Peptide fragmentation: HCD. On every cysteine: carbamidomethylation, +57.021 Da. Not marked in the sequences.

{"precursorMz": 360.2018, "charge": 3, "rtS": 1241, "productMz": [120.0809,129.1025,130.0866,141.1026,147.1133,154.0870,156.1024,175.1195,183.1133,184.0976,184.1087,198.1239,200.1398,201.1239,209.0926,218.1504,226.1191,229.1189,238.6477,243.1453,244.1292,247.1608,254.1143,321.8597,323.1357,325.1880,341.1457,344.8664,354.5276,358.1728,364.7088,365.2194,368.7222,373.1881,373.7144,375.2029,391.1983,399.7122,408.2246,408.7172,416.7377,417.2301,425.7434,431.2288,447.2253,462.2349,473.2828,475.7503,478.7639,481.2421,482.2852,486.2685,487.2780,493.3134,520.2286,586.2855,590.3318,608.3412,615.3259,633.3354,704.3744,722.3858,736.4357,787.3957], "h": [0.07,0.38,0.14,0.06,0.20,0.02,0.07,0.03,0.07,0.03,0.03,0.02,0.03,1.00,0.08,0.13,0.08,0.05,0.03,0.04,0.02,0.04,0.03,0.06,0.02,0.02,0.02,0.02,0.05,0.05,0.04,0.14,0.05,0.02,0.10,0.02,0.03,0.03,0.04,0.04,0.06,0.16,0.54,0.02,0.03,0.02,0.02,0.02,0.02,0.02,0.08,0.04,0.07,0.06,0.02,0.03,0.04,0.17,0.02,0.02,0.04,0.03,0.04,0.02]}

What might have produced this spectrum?
DINKDKFAK (near certain)

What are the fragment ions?
147.1133 [y1]; 218.1504 [y2]; 365.2194 [y3]; 183.1133 [y3^2]; 493.3134 [y4]; 247.1608 [y4^2]; 608.3412 [y5]; 736.4357 [y6]; 368.7222 [y6^2]; 425.7434 [y7^2]; 482.2852 [y8^2]; 321.8597 [y8^3]; 229.1189 [b2]; 586.2855 [b5]; 431.2288 [b7^2]; 129.1025 [y1-18]; 130.0866 [y1-17]; 200.1398 [y2-18]; 238.6477 [y4-17^2]; 590.3318 [y5-18]; 416.7377 [y7-18^2]; 417.2301 [y7-17^2]; 473.2828 [y8-18^2]; 201.1239 [a2]; 354.5276 [precursor-17^3]; 243.1453 [int(NK)]; 244.1292 [int(KD)]; 358.1728 [int(NKD)]; 391.1983 [int(DKF)]; 462.2349 [int(DKFA)]; 486.2685 [int(NKDK)]; 120.0809 [imm. F]